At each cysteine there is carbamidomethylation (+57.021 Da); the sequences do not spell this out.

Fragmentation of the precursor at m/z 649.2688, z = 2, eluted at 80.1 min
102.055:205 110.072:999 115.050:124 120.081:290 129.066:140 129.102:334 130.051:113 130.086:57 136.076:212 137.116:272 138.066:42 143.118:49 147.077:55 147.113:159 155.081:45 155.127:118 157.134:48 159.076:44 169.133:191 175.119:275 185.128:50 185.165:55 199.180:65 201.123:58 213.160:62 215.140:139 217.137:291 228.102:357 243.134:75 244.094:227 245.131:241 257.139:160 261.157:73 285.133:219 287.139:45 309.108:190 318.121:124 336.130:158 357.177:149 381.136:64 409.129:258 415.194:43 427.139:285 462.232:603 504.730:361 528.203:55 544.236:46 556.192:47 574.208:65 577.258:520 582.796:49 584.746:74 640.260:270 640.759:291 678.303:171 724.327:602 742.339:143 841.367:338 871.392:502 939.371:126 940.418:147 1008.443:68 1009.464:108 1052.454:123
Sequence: ECHFFN(+0.98)GTER
Confidence in the match: confident, 99%
PTMs: deamidation on N6; Calculated mass: 1296.5193 Da; Mass error: +2.9 ppm; Cleavages seen: 7 of 9
Peak assignments:
102.055 → a(1)
110.072 → imm. H
120.081 → imm. F
159.076 → int(GT)
175.119 → y(1)
257.139 → int(HF-CO)
285.133 → int(HF)
409.129 → b(3)-H2O
427.139 → b(3)
462.232 → y(4)
504.730 → y(8)^2
556.192 → b(4)-H2O
574.208 → b(4)
577.258 → y(5)
584.746 → y(9)^2
640.260 → parent-H2O^2
640.759 → parent-NH3^2
724.327 → y(6)
871.392 → y(7)

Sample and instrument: The biological material was derived from Homo sapiens. Sample details: material: formalin-fixed paraffin-embedded tumor tissue; clinical group: diffuse large B-cell lymphoma; mixed: patient tumor and super-SILAC cell line standard; extract: tryptic peptides, strong anion exchange fractionation. Digestion enzyme: trypsin. Fragmented using HCD.